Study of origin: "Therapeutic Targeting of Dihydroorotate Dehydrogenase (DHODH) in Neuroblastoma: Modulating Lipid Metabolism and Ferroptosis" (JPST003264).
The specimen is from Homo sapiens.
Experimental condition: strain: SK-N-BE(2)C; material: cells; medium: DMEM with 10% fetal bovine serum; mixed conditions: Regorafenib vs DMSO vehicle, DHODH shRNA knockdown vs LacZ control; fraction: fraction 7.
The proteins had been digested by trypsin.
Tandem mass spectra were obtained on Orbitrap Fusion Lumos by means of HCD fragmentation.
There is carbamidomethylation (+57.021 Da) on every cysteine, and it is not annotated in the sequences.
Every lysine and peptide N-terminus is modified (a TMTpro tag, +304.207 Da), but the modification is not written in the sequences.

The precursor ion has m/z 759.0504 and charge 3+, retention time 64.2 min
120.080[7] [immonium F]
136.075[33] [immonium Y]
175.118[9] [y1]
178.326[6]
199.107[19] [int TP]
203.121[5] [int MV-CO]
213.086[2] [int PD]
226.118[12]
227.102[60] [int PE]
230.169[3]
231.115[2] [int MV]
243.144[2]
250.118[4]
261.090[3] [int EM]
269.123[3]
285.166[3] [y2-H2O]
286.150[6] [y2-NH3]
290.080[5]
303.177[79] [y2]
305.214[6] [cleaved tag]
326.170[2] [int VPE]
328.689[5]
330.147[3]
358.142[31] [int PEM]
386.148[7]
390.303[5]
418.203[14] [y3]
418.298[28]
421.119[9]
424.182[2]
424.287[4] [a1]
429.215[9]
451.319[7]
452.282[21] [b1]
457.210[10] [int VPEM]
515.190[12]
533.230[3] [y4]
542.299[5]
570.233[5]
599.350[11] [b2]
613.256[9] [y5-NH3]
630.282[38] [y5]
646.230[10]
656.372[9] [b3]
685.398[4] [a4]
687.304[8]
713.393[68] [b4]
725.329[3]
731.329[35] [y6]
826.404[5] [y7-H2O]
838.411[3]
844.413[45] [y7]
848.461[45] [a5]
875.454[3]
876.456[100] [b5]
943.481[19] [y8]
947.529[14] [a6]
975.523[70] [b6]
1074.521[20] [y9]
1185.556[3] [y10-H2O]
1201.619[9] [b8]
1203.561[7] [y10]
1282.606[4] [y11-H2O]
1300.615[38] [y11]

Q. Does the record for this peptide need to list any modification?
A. Nope.

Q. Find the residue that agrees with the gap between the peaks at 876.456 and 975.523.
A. The gap comes to 99.067. The residue that fits is valine (V), residue mass 99.068.

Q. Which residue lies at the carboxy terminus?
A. Arginine (R)

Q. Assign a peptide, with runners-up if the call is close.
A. FFGGYVPEMVLTPDDQR
ID confidence: 99%

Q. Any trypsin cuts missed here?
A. Missed sites: 0.

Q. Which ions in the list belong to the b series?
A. b1, b2, b3, b4, b5, b6 and b8.